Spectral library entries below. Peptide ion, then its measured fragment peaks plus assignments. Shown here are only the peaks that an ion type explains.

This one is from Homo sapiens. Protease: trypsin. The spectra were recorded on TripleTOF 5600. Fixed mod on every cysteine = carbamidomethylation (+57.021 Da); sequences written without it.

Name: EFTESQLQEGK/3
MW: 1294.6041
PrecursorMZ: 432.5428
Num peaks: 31
86.098 26 imm. L/I
101.073 8 imm. Q
102.056 7 a1
120.083 11 imm. F
129.104 7 y1-H2O
203.103 12 internal TE-CO
204.137 26 y2
216.097 10 internal SQ
231.098 17 internal TE
249.127 10 a2
259.108 13 b2-H2O
287.668 8 y5++
315.168 35 y3-H2O
333.177 31 y3
360.153 23 b3-H2O
378.166 8 b3
386.703 8 y7-NH3++
395.211 8 y7++
443.235 13 y4-H2O
444.216 66 y4-NH3
461.246 49 y4
489.203 18 b4-H2O
501.245 7 y9-H2O++
507.206 12 b4
510.257 13 y9++
574.323 100 y5
576.223 10 b5-H2O
685.368 12 y6-NH3
704.297 8 b6-H2O
722.308 9 b6
789.413 12 y7
Confidence: almost certain